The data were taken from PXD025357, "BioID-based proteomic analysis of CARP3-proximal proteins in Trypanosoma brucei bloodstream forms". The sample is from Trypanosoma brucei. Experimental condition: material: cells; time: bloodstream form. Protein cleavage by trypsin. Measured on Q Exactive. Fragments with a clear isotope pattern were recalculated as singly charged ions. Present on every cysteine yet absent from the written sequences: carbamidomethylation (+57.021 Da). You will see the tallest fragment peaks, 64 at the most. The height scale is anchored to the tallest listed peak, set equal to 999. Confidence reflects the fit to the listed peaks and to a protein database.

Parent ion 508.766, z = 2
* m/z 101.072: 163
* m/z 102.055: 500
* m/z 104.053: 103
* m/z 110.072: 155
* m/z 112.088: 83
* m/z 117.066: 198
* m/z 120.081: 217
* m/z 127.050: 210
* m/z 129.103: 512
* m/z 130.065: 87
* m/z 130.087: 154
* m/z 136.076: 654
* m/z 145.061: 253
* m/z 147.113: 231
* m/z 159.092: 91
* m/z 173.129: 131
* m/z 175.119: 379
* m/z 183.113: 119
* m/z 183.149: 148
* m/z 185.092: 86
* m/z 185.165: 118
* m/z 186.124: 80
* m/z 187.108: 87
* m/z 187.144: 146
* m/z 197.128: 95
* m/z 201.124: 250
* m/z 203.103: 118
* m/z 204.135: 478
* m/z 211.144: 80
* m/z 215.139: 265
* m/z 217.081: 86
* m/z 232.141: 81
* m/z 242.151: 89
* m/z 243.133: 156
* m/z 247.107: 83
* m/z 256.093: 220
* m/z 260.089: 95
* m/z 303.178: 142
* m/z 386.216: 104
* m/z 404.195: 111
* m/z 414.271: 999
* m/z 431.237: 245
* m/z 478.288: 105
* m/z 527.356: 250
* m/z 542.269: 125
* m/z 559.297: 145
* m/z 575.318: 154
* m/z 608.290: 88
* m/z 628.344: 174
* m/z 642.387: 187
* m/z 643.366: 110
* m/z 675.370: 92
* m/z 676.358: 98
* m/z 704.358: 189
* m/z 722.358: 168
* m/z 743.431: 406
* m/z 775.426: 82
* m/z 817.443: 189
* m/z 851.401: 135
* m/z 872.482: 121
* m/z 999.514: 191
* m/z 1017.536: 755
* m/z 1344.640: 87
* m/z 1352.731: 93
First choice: GSETDLPIGK, probability 99%
Mods: none | Molecular formula: C43H73N11O17 | Bond coverage: 7 of 9 | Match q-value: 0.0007 | Taxon: Trypanosoma brucei
Explained peaks: y1+ = 147.113; y2+ = 204.135; y4+ = 414.271; y5+ = 527.356; y6+ = 642.387; y7+ = 743.431; y8+ = 872.482; b2+ = 145.061; y1-H2O+ = 129.103; y1-NH3+ = 130.087; y2-H2O+ = 186.124; y2-NH3+ = 187.108; b2-H2O+ = 127.050; b3-H2O+ = 256.093; a2+ = 117.066; immonium E = 102.055